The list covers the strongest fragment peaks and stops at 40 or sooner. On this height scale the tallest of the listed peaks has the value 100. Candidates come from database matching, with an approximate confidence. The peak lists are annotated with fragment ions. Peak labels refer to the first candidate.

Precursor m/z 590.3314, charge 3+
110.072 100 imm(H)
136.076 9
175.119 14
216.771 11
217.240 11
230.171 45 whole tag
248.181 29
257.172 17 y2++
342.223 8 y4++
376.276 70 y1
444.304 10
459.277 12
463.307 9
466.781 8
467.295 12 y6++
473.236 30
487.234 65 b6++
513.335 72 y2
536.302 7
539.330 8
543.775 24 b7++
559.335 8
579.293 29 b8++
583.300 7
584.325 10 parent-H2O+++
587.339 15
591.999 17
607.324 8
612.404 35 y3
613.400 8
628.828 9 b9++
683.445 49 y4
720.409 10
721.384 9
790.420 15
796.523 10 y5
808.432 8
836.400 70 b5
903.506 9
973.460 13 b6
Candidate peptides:
- (+229.16)-FTNEDHLAVHK(+229.16) (very strong, 99%)
Calculated monoisotopic mass: 1767.9674 Da | Explained intensity: 70% | Bond coverage: 6 of 10 | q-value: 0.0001 | Observed mass: 1767.972 Da

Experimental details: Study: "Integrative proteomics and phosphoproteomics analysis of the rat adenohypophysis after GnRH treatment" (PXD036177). The sample material stems from Rattus norvegicus. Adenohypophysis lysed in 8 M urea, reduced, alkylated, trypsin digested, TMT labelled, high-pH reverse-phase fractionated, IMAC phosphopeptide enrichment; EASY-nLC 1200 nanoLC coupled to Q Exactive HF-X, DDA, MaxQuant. Conditions of this sample: material: adenohypophysis; multiplexed conditions: negative control and GnRH (gonadorelin) treated. Enzymatic digestion was performed using trypsin. The fragments were produced by HCD.